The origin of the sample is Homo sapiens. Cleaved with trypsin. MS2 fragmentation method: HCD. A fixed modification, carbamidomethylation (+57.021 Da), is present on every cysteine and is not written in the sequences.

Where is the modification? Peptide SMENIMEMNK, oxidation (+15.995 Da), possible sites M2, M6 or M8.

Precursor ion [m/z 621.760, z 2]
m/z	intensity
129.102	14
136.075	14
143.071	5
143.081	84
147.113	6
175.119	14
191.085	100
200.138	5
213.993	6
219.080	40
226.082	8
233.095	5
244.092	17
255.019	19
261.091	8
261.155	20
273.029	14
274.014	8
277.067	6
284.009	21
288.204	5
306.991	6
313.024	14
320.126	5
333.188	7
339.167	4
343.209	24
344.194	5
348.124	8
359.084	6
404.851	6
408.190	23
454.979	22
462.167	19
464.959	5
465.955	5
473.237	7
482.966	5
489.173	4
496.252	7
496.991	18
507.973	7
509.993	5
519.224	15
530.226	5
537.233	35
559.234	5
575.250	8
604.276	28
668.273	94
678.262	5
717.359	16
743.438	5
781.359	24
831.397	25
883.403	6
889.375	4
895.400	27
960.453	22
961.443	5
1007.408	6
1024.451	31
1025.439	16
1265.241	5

Result: site M8, SMENIMEM[+15.9949]NK. For y3 at 408.190 and y4 at 537.233, M8 gives a match and placement on M6 gives none. The ions b2 at 219.080, y4 at 537.233 and y5 at 668.273 fit M8 and not M2.

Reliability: 0.99
Fragment annotation: y1-H2O at 129.102 | y1 at 147.113 | a2 at 191.085 | b2 at 219.080 | int(EN-H2O) at 226.082 | int(ME-CO) at 233.095 | int(EN) at 244.092 | int(ME) at 261.091 | y2 at 261.155 | a3 at 320.126 | y3-CH4SO at 344.194 | b3 at 348.124 | y3 at 408.190 | b4 at 462.167 | y4-CH4SO at 473.237 | y4-H2O at 519.224 | y4 at 537.233 | b5 at 575.250 | y5-CH4SO at 604.276 | y5 at 668.273 | y6-CH4SO at 717.359 | y6 at 781.359 | y7 at 895.400 | y8-NH3 at 1007.408 | y8 at 1024.451